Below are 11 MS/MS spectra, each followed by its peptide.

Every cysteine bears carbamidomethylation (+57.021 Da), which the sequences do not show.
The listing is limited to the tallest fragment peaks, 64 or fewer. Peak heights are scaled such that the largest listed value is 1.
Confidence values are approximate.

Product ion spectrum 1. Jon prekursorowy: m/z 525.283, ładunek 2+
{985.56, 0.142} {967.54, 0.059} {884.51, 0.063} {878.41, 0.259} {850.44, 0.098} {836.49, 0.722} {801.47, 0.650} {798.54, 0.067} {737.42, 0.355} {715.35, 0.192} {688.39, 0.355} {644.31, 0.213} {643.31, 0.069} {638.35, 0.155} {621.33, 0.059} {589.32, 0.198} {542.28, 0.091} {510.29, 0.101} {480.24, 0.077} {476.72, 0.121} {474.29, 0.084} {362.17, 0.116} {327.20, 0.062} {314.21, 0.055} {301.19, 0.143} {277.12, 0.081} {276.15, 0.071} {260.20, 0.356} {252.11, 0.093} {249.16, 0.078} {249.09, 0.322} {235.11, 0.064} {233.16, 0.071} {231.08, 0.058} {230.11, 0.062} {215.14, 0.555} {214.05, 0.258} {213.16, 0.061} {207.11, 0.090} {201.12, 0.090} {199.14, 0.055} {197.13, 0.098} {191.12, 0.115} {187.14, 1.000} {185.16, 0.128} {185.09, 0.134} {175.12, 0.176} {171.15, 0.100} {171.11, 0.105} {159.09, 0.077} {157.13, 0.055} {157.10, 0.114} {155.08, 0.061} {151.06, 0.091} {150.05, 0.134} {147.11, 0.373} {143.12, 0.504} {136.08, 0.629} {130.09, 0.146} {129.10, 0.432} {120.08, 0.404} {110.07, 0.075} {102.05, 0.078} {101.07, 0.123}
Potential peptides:
1. TM[Oxidation]LVDVDLK - high
Modifications: oxidation on M2
Fragment ions:
y1-H2O: 129.10
y1-NH3: 130.09
y1: 147.11
b2-CH4SO: 185.09
b2-H2O: 231.08
b2: 249.09
y2: 260.20
b3: 362.17
y4: 474.29
y5: 589.32
y6: 688.39
y7: 801.47
y8-CH4SO: 884.51

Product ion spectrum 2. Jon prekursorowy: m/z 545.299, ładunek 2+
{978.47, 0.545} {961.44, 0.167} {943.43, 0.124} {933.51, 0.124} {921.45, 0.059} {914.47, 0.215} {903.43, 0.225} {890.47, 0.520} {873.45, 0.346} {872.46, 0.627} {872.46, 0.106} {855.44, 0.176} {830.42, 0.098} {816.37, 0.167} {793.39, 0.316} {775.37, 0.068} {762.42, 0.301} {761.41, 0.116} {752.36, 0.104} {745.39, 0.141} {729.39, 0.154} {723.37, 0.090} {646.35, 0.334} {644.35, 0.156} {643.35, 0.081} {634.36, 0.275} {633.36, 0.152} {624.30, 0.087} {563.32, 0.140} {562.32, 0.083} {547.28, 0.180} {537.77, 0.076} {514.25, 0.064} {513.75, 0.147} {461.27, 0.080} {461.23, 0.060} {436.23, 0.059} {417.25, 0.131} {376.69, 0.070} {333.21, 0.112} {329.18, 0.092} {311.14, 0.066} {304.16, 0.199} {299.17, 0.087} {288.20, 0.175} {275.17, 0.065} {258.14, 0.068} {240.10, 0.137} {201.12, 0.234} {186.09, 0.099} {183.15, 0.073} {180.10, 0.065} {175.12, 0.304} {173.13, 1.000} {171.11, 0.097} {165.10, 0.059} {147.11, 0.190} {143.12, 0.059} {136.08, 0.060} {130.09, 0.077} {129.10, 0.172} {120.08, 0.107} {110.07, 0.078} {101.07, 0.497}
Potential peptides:
1. SIQQATQSVK - high
Modifications: none
Fragment ions:
immonium Q: 101.07
y1-H2O: 129.10
y1-NH3: 130.09
y1: 147.11
a2: 173.13
b2: 201.12
b3: 329.18
y3: 333.21
y8-H2O 2+: 436.23
y4: 461.27
y5: 562.32
y6: 633.36
y7: 761.41

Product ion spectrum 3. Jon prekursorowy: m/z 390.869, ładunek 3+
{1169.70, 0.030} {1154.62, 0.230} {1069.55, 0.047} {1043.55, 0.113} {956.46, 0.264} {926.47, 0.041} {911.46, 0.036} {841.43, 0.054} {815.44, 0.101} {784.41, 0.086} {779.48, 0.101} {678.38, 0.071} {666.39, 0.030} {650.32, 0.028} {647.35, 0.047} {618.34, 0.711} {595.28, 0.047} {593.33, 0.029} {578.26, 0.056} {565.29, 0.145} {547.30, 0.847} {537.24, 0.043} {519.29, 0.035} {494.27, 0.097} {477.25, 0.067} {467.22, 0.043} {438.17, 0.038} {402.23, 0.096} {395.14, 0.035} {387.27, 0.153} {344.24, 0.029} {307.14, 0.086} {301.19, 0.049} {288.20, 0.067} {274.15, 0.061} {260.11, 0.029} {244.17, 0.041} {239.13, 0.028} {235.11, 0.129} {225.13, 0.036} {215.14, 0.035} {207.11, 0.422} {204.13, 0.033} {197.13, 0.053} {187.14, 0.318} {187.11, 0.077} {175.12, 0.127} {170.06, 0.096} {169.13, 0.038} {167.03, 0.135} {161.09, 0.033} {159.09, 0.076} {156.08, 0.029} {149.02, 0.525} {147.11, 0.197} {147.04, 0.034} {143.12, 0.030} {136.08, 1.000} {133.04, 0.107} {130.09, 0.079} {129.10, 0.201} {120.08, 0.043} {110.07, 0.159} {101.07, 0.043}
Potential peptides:
1. TIDGHQVLCK - high
Modifications: only the fixed ones
Fragment ions:
immonium Q: 101.07
immonium H: 110.07
y1-H2O: 129.10
y1-NH3: 130.09
immonium C(cam): 133.04
y1: 147.11
a2: 187.14
b2-H2O: 197.13
b2: 215.14
y2: 307.14
y4: 519.29
y5: 647.35
y6: 784.41
y7: 841.43
y8: 956.46
y9: 1069.55

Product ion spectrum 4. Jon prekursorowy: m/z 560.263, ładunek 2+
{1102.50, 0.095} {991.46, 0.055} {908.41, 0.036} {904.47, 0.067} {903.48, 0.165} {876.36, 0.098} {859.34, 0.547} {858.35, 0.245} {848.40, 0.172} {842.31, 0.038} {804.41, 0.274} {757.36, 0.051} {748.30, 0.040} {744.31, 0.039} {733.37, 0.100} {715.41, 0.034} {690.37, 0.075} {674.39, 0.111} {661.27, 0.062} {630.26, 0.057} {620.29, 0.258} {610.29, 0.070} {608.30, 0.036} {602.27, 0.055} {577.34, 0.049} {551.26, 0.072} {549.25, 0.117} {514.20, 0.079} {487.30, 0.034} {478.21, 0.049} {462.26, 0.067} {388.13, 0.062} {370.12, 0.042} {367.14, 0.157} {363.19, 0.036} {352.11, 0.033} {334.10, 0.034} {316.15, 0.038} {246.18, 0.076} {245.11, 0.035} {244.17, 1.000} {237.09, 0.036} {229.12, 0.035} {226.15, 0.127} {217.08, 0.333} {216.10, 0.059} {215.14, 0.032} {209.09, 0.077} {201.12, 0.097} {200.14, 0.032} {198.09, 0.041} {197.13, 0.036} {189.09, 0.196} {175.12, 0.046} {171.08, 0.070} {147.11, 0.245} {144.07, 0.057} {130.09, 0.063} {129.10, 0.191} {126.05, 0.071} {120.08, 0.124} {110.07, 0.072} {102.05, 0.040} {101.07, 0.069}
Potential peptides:
1. QSFFHNDPK - high
Modifications: none
Fragment ions:
a1: 101.07
immonium H: 110.07
immonium F: 120.08
y1-H2O: 129.10
y1-NH3: 130.09
y1: 147.11
b2-H2O: 198.09
b2: 216.10
y2-H2O: 226.15
y2: 244.17
int HND: 367.14
int FHND: 514.20
prec-H2O 2+: 551.26
y5: 610.29
b5-NH3: 630.26
b6-NH3: 744.31
y6: 757.36
b7-H2O: 858.35
b7-NH3: 859.34
b7: 876.36
y8: 991.46

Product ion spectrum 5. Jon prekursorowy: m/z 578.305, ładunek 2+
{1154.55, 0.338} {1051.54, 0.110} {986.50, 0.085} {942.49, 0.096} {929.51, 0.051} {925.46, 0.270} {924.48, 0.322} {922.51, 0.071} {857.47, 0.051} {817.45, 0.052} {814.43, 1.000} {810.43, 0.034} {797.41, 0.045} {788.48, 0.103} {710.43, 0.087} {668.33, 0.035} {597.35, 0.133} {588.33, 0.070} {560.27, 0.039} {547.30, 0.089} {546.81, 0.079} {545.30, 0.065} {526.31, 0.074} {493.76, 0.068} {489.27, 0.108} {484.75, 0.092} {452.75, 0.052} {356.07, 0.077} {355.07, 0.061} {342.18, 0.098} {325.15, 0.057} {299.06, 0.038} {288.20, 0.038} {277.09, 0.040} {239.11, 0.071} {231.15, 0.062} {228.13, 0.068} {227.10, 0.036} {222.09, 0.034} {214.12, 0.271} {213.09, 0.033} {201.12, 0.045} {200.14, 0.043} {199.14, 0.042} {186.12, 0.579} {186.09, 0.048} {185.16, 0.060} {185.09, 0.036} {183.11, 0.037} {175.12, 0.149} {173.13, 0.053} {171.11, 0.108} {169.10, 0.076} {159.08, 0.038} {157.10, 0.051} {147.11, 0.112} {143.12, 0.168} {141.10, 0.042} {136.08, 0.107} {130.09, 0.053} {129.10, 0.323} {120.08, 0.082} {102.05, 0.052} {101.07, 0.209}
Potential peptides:
1. NVQPEVNLDK - high
Modifications: none
Fragment ions:
immonium Q: 101.07
immonium E: 102.05
y1-H2O: 129.10
y1-NH3: 130.09
y1: 147.11
a2: 186.12
int VQ-CO: 200.14
b2: 214.12
int PE: 227.10
int VQ: 228.13
b3-NH3: 325.15
b3: 342.18
y4: 489.27
y5: 588.33
int PEVNLD: 668.33
y7-NH3: 797.41
y7: 814.43
y8-H2O: 924.48
y8-NH3: 925.46
y8: 942.49

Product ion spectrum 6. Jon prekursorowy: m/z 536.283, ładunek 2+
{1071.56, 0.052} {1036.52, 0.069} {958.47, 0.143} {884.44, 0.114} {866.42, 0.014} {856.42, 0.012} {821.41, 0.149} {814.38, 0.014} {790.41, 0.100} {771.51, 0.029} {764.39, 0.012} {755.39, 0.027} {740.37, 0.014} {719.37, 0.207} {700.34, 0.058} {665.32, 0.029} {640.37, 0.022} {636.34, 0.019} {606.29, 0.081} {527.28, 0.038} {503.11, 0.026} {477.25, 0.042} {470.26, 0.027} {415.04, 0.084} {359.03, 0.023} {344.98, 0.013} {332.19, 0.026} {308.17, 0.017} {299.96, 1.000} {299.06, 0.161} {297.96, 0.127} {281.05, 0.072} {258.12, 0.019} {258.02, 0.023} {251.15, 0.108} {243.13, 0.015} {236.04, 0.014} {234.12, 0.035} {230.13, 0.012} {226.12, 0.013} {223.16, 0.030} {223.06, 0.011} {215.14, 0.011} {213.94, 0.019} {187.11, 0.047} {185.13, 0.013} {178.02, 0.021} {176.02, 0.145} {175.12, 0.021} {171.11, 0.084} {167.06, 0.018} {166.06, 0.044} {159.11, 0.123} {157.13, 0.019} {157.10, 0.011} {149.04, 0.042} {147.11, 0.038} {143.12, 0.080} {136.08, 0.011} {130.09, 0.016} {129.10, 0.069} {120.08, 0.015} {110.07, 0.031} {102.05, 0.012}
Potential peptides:
1. LHGVAFDANK - high
Modifications: none
Fragment ions:
immonium H: 110.07
immonium F: 120.08
y1-H2O: 129.10
y1-NH3: 130.09
y1: 147.11
a2: 223.16
b2: 251.15
b3: 308.17
y3: 332.19
prec-H2O 2+: 527.28
y6: 665.32
b7: 740.37
y7: 764.39
y8: 821.41
y9: 958.47
prec: 1071.56

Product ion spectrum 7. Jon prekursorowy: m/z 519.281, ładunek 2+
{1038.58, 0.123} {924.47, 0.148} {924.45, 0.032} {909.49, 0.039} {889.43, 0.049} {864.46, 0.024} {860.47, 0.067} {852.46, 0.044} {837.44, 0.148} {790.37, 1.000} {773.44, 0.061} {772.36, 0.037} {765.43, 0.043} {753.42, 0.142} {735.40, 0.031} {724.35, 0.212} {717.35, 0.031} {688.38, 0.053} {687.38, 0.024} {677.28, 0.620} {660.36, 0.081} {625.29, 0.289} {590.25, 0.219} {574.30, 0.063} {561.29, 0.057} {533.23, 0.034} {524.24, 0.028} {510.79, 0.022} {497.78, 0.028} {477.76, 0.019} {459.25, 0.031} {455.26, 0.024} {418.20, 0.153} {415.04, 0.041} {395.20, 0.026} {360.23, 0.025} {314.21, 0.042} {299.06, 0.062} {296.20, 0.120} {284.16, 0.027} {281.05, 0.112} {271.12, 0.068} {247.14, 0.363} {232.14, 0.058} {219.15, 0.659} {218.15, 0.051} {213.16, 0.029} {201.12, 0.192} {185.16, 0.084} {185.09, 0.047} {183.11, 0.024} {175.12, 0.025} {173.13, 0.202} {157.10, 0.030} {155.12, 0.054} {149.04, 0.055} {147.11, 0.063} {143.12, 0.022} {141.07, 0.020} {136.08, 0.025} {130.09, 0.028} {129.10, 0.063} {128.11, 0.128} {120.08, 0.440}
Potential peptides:
1. LSLVTEM[Oxidation]TK - high
Modifications: oxidation on M7
Fragment ions:
y1-H2O: 129.10
y1-NH3: 130.09
y1: 147.11
a2: 173.13
b2-H2O: 183.11
b2: 201.12
b3-H2O: 296.20
b3: 314.21
y3: 395.20
y4: 524.24
y5-CH4SO: 561.29
y5: 625.29
y6-CH4SO: 660.36
y6: 724.35
y7-CH4SO: 773.44
y7: 837.44
y8-CH4SO: 860.47
y8: 924.47

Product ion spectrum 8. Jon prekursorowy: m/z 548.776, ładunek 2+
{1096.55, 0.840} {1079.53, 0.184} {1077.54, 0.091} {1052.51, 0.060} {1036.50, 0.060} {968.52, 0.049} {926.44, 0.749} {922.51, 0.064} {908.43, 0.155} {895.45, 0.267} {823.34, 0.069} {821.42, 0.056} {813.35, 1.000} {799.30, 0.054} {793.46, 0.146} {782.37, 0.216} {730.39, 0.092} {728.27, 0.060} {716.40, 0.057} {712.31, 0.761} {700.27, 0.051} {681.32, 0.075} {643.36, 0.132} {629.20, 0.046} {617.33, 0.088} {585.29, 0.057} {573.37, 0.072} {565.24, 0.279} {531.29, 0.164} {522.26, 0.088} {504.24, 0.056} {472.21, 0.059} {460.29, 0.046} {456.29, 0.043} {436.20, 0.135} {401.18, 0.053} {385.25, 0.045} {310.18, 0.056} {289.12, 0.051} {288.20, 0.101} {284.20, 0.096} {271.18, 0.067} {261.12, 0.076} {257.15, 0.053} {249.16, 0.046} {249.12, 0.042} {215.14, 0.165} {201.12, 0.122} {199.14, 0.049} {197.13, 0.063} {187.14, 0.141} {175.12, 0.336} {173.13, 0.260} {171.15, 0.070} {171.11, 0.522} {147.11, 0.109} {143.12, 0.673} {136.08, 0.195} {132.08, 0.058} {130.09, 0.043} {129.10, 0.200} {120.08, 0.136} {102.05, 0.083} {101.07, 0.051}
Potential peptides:
1. AVLTFETCR - high
Modifications: only the fixed ones
Fragment ions:
immonium E: 102.05
immonium F: 120.08
a2: 143.12
b2: 171.11
y1: 175.12
int LT-CO: 187.14
int LT-H2O: 197.13
int LT: 215.14
int TF: 249.12
b3: 284.20
b4: 385.25
y3: 436.20
y4: 565.24
y5: 712.31
y6: 813.35
y7-H2O: 908.43
y7: 926.44
prec: 1096.55

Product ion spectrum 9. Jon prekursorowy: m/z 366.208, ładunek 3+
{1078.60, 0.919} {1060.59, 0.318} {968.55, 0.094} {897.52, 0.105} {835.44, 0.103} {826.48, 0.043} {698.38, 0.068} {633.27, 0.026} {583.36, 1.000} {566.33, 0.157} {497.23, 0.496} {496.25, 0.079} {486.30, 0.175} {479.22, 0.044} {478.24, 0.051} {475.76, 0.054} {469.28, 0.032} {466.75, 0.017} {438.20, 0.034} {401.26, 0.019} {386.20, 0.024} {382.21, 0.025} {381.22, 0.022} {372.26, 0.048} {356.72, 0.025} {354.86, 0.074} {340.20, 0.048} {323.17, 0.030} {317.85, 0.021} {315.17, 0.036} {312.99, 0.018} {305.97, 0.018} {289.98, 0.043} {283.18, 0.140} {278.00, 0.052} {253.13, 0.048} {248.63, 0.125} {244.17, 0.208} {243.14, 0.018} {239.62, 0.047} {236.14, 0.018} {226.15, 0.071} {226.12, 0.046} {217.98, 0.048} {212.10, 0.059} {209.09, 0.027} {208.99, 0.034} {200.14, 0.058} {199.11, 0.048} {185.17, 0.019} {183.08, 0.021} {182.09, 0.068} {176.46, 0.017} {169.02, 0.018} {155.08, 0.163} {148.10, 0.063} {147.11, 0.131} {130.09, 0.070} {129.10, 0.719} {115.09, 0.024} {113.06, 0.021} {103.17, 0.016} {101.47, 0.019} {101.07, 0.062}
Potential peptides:
1. QAAKDPNKPK - high
Modifications: none
Fragment ions:
a1: 101.07
y1-H2O: 129.10
y1-NH3: 130.09
y1: 147.11
b2-H2O: 182.09
b2-NH3: 183.08
int AK: 200.14
int PN: 212.10
y2-H2O: 226.15
a3: 243.14
y2: 244.17
b5-H2O 2+: 248.63
b3-H2O: 253.13
int AKD: 315.17
int PNK: 340.20
y3: 372.26
b4-H2O: 381.22
b4-NH3: 382.21
int AAKD: 386.20
b9-H2O 2+: 466.75
y4-NH3: 469.28
b9 2+: 475.76
y4: 486.30
b5-H2O: 496.25
b5-NH3: 497.23
y5-NH3: 566.33
y5: 583.36
y6: 698.38
y7: 826.48
b8-H2O: 835.44
y8: 897.52
y9: 968.55

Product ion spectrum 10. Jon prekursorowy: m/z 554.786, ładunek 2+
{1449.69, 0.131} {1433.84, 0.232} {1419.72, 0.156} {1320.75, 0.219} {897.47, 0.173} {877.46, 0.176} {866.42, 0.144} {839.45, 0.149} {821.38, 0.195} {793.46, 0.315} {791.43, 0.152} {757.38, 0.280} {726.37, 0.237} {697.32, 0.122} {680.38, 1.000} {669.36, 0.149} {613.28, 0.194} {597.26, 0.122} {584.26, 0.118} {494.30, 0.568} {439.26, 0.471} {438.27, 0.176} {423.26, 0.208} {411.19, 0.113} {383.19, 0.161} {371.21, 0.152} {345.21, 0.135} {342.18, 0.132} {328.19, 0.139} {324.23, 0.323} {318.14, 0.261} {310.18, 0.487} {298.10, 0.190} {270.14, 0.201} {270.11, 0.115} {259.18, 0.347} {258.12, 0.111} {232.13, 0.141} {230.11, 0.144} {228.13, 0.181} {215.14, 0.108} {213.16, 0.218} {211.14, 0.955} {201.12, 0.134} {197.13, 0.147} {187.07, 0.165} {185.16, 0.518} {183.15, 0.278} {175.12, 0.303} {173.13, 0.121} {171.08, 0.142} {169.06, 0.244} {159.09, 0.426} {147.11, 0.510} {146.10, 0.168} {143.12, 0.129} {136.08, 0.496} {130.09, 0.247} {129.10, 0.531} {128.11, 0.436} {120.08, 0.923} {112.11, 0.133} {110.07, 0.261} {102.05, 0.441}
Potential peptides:
1. EGEIWALYK - high
Modifications: none
Fragment ions:
a1: 102.05
y1-H2O: 129.10
y1-NH3: 130.09
immonium Y: 136.08
y1: 147.11
immonium W: 159.09
b2-H2O: 169.06
b2: 187.07
b3-H2O: 298.10
y2: 310.18
int IWA: 371.21
b4-H2O: 411.19
y3: 423.26
y4: 494.30
b5-H2O: 597.26
y5: 680.38
y6: 793.46

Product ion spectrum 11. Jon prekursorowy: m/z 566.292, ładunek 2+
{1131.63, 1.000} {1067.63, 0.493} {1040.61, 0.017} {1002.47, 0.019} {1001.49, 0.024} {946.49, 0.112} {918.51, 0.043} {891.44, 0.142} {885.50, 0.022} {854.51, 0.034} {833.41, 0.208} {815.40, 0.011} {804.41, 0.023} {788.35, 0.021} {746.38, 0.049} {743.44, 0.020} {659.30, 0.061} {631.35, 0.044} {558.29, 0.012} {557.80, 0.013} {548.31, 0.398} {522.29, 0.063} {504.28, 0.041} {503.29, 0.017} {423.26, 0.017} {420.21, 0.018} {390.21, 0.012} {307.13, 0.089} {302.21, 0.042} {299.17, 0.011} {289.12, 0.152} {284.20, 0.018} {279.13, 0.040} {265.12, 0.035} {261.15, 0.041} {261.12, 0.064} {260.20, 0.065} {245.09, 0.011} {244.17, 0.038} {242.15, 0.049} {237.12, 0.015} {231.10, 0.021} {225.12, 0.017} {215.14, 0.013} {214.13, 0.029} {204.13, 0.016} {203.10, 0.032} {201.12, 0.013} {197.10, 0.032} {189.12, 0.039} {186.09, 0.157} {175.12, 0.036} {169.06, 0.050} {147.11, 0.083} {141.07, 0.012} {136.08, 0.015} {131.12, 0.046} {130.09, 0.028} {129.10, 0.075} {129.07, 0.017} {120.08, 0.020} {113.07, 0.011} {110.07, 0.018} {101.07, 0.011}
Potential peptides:
1. GQISDQLQSR - high
Modifications: none
Fragment ions:
immonium Q: 101.07
b2-NH3: 169.06
y1: 175.12
b2: 186.09
b3: 299.17
y3: 390.21
y4: 503.29
y5: 631.35
y6: 746.38
y7-H2O: 815.40
y7: 833.41
y8: 946.49

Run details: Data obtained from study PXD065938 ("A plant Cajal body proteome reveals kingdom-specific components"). The biological source of the sample is Nicotiana benthamiana. Peptides were generated by digestion with trypsin. The peak lists were processed by MaxQuant, which moves fragments of known charge to their 1+ m/z.